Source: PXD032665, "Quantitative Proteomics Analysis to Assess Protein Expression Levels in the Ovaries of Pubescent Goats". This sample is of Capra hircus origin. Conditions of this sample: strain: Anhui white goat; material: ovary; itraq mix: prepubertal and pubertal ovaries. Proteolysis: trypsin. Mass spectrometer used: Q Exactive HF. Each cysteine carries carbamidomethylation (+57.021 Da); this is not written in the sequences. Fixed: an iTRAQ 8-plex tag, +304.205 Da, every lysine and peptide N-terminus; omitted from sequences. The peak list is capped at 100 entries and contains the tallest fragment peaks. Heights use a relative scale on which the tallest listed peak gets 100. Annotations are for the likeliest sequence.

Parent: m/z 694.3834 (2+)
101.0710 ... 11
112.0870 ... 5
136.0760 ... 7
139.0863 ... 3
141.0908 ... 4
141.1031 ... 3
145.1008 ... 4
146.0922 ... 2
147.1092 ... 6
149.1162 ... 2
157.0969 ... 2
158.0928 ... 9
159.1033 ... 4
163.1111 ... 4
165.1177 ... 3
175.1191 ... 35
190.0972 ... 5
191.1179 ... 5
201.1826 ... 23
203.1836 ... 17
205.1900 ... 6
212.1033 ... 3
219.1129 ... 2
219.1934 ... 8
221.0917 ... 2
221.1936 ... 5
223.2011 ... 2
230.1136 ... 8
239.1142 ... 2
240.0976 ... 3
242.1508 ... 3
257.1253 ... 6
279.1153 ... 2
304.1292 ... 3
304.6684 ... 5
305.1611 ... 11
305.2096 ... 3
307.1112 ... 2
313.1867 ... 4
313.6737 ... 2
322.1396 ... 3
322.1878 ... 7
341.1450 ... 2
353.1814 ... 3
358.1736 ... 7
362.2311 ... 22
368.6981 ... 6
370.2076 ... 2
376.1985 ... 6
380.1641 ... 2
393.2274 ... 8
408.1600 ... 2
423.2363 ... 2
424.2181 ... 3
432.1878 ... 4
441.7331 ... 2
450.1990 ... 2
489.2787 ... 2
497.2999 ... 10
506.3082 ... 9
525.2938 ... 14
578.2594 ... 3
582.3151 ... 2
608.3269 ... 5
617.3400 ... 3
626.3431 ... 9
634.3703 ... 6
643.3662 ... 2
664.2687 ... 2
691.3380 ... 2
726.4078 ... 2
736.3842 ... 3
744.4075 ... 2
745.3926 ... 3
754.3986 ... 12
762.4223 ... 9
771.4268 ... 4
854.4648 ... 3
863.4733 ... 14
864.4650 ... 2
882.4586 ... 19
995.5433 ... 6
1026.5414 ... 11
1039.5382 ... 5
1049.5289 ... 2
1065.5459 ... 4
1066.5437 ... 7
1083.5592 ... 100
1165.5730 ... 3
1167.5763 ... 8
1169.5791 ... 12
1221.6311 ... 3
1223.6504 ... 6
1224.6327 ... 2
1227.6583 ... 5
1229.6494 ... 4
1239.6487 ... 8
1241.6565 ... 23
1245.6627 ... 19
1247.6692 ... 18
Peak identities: 101.0710 is immonium Q | 112.0870 is immonium R-NH3 | 136.0760 is immonium Y | 158.0928 is y1-NH3 | 175.1191 is y1 | 305.1611 is y2-NH3 | 305.2096 is cleaved tag | 313.1867 is internal-QLA | 322.1878 is y2 | 358.1736 is internal-TQQ | 362.2311 is b1 | 370.2076 is internal-QQL | 376.1985 is y3-NH3 | 393.2274 is y3 | 423.2363 is y7-H2O²⁺ | 489.2787 is y4-NH3 | 497.2999 is a2 | 506.3082 is y4 | 525.2938 is b2 | 608.3269 is b3-H2O | 617.3400 is y5-NH3 | 626.3431 is b3 | 634.3703 is y5 | 726.4078 is a4 | 736.3842 is b4-H2O | 745.3926 is y6-NH3 | 754.3986 is b4 | 762.4223 is y6 | 854.4648 is a5 | 863.4733 is y7 | 864.4650 is b5-H2O | 882.4586 is b5 | 995.5433 is b6 | 1026.5414 is y8
Peptide: GYTQQLAFR (0.99)
Modifications: only the fixed ones
Chemical formula: C56[13C]7H98N17[15N]O17
Precursor mass error: -2.9 ppm
Matched intensity: 40%
Backbone bonds with an ion: 8 of 8
Residues whose order the peaks leave open: none